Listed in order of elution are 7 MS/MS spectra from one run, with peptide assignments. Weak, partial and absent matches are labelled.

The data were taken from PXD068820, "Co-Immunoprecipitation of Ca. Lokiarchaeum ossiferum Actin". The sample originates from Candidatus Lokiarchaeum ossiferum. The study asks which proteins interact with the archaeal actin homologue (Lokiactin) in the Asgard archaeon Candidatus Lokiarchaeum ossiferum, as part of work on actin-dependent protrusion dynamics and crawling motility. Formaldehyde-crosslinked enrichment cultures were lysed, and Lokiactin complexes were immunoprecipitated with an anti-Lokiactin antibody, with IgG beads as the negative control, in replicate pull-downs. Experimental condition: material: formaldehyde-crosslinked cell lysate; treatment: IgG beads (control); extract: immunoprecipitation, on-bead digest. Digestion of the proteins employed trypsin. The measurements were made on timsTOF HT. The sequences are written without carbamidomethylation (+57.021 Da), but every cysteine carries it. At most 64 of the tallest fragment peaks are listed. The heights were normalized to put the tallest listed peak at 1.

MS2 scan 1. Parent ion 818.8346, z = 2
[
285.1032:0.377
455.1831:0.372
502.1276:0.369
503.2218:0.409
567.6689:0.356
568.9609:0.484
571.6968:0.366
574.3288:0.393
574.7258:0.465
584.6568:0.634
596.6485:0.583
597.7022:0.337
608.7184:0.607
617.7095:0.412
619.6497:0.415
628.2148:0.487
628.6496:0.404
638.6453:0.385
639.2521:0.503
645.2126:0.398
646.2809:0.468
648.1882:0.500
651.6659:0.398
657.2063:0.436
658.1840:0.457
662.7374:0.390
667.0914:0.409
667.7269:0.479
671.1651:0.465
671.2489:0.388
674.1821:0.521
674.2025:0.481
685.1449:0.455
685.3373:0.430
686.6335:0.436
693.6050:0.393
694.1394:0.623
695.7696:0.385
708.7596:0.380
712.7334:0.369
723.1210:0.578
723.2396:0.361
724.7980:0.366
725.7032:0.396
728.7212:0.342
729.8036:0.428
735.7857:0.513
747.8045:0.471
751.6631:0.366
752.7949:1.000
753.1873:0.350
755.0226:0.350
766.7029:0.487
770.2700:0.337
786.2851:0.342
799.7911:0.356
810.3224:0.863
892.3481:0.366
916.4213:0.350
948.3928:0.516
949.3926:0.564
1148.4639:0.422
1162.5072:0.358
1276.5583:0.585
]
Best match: SGESNDVNSEENNKN
Confidence in the match: 0.60
Alternatives: none
Fragment assignments:
786.2851	b8-17
810.3224	p-17(2+)
948.3928	y8
949.3926	y8+i
1162.5072	y10
1276.5583	y11

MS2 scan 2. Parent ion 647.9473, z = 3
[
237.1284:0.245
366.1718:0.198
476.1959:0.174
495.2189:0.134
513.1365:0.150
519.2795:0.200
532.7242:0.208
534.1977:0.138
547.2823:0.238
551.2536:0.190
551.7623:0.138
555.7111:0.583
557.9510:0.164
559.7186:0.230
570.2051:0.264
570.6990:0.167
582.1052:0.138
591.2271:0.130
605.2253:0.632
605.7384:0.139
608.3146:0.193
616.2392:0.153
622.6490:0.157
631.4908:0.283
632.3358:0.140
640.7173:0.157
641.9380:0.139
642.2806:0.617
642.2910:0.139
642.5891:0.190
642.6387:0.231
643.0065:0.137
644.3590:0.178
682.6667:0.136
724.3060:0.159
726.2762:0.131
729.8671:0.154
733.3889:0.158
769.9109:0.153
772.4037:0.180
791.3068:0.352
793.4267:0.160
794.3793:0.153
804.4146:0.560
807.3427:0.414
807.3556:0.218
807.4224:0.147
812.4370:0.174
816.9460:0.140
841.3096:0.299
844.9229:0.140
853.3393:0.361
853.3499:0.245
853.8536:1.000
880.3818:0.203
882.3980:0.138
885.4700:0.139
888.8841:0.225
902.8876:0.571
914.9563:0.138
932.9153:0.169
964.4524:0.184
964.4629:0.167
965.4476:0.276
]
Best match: HVEEACDHCASVADSVR
Confidence in the match: 0.99
Alternatives: none
Fragment assignments:
366.1718	b3
495.2189	b4
547.2823	y5
551.2536	y10(2+)
605.2253	b10(2+)
641.9380	p-18(3+)
642.2806	p-17(3+)
724.3060	y13(2+)
726.2762	b6
733.3889	y7
791.3068	b14(2+)
804.4146	y8
841.3096	b7
853.3499	y15(2+)
902.8876	y16(2+)
964.4524	y9

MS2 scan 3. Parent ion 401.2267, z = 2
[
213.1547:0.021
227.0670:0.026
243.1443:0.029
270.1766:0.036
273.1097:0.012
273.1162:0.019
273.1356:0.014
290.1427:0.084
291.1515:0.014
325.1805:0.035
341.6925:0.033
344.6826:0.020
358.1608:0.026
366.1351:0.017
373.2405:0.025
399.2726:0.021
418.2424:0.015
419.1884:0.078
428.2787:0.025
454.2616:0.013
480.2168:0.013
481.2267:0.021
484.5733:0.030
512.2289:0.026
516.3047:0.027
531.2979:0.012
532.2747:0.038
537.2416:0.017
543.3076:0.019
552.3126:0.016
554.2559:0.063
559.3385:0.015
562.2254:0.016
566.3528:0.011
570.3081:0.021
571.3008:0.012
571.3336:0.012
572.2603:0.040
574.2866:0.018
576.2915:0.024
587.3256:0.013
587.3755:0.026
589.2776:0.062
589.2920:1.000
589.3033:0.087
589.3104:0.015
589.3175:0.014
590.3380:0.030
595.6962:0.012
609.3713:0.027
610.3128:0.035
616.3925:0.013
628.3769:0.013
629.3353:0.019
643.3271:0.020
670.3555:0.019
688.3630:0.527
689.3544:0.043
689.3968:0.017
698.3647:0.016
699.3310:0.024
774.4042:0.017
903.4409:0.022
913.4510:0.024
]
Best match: IVGLEDR
Confidence in the match: 0.98
Alternatives: none
Fragment assignments:
270.1766	b3
273.1162	y2-17
290.1427	y2
344.6826	y6(2+)
358.1608	internal LED
419.1884	y3
532.2747	y4
572.2603	y5-17
589.2920	y5
670.3555	y6-18
688.3630	y6

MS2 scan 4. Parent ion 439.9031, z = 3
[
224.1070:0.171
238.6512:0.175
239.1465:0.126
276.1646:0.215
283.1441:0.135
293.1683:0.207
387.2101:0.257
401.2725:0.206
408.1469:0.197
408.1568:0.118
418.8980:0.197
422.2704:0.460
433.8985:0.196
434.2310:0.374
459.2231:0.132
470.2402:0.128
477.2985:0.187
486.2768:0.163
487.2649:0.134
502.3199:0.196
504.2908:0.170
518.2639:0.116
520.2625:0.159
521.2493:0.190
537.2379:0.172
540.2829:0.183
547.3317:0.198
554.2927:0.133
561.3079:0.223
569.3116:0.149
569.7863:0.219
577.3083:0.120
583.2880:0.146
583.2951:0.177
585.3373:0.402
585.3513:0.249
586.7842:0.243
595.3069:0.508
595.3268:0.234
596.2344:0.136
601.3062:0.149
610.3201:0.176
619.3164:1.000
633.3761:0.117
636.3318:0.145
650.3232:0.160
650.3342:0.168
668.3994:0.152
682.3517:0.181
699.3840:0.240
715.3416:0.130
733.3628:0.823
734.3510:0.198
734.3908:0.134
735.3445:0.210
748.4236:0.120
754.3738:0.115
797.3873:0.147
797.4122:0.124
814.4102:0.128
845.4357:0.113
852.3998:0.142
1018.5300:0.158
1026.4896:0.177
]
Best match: VRFTDNYFKK
Confidence in the match: 0.90
Alternatives: none
Fragment assignments:
239.1465	b2-17
293.1683	y4(2+)
422.2704	y3
433.8985	p-18(3+)
434.2310	p-17(3+)
486.2768	b4-18
487.2649	b4-17
504.2908	b4
585.3373	y4
601.3062	b5-18
619.3164	b5
682.3517	y5-17
699.3840	y5
715.3416	b6-18
733.3628	b6
797.3873	y6-17
814.4102	y6

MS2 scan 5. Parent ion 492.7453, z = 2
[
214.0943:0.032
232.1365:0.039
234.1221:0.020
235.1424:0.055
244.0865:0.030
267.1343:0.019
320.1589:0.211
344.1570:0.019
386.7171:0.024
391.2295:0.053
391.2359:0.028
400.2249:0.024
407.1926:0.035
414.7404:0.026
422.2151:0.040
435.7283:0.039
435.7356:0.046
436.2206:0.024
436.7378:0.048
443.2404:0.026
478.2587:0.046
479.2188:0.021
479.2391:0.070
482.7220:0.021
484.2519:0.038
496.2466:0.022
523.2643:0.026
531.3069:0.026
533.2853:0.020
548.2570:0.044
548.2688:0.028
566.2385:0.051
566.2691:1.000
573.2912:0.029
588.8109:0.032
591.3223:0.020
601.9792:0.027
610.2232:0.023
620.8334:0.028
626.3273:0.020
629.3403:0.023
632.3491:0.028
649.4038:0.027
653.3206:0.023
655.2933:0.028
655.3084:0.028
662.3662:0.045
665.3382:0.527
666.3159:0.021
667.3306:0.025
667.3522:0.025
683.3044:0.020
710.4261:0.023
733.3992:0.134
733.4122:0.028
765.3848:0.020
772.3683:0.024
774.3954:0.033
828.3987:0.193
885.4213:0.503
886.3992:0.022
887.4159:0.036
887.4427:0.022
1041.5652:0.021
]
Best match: unassigned

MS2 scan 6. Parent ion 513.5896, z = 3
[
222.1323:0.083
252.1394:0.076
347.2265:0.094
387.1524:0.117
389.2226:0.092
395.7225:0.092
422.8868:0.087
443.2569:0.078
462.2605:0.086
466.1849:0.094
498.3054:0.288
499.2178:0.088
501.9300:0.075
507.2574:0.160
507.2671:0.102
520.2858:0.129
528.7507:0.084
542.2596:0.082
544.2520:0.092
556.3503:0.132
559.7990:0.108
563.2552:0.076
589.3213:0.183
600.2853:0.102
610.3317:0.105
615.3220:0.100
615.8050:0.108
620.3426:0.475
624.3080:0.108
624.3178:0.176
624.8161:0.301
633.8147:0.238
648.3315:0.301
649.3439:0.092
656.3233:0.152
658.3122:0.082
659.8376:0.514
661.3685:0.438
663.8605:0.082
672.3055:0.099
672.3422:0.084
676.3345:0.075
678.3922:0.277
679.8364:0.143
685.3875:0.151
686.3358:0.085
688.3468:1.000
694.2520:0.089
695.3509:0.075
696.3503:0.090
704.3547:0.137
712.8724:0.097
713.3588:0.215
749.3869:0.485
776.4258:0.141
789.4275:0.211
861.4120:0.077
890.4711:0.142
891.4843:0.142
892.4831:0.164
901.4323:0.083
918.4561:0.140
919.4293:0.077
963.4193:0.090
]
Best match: YGAEEVNKWDLSK
Confidence in the match: 0.99
Alternatives: none
Fragment assignments:
347.2265	y3
387.1524	internal GAEE
462.2605	y4
544.2520	internal NKWD
559.7990	y9(2+)
615.3220	y10-18(2+)
615.8050	y10-17(2+)
624.3178	y10(2+)
648.3315	y5
659.8376	y11(2+)
679.8364	y12-17(2+)
688.3468	y12(2+)
776.4258	y6
890.4711	y7
Probable co-eluting peptide: LLRDYQELM[Oxidation]NVK/3 at m/z 513.27, with b4 498.3054, y4 507.2574, y5 620.3426, b5 661.3685, y6 749.3869, b6 789.4275

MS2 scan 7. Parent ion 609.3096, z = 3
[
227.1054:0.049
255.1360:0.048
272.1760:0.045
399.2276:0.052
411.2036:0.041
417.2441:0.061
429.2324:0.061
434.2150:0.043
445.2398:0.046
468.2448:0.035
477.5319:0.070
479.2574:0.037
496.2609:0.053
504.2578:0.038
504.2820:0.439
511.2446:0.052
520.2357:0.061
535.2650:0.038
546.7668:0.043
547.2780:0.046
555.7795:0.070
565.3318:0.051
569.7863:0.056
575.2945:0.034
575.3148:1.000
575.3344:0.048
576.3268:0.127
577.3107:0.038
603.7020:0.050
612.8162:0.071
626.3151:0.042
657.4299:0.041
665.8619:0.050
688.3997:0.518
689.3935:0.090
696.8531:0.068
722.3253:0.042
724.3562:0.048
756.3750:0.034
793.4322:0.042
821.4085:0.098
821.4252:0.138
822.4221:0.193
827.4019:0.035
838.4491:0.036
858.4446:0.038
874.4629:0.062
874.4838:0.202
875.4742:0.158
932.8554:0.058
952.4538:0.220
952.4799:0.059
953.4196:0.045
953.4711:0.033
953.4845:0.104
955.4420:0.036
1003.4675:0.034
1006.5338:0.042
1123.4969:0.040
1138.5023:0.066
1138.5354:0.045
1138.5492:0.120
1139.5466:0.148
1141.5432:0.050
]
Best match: KYGFPEVMWIASIER
Confidence in the match: 0.99
Alternatives: none
Fragment assignments:
399.2276	y3-18
417.2441	y3
429.2324	y7-17(2+)
496.2609	b4
504.2820	y4
575.2945	b5-18
575.3148	y5
626.3151	b10(2+)
688.3997	y6
756.3750	internal PEVMWI
821.4252	b7
874.4838	y7
952.4538	b8
1138.5354	b9